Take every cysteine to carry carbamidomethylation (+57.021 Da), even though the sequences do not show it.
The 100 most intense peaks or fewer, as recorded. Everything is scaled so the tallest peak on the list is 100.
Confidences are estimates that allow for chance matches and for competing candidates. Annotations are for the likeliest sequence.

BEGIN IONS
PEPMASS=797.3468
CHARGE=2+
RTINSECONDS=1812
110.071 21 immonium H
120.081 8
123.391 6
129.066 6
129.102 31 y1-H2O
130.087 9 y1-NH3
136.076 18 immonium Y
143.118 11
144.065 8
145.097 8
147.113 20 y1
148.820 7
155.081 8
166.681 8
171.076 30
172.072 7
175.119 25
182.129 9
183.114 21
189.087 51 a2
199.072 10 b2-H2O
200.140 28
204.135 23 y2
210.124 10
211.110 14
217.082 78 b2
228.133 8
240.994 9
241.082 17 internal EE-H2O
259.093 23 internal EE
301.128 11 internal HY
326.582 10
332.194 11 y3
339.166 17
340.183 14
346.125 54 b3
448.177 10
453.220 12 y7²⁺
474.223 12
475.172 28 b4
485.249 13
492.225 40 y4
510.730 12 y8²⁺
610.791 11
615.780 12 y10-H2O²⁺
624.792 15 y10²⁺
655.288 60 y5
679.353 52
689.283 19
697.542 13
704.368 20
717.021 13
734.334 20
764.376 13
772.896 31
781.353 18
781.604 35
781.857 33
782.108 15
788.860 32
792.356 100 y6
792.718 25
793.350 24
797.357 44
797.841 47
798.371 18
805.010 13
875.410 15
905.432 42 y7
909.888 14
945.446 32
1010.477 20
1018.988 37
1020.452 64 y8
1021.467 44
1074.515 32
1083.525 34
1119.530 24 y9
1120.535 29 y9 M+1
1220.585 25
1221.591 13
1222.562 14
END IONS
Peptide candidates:
#1 SEEEVDIHYCQGK (very strong)
PTMs: only the fixed ones
Formula: C66H100N18O26S
Calculated mass: 1592.6777 Da
Share of listed intensity explained: 43%
Bonds covered: 11 of 12
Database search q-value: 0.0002
Precursor neutral mass: 1592.679 Da

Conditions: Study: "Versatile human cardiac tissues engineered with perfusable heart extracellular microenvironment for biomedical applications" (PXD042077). The sample material stems from Sus scrofa domesticus. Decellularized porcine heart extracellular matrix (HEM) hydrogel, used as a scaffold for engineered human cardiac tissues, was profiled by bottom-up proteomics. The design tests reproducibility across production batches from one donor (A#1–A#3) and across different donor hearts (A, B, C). The sample: material: decellularized heart extracellular matrix hydrogel. Digestion: trypsin. Fragmentation by HCD; spectra measured on Q Exactive HF.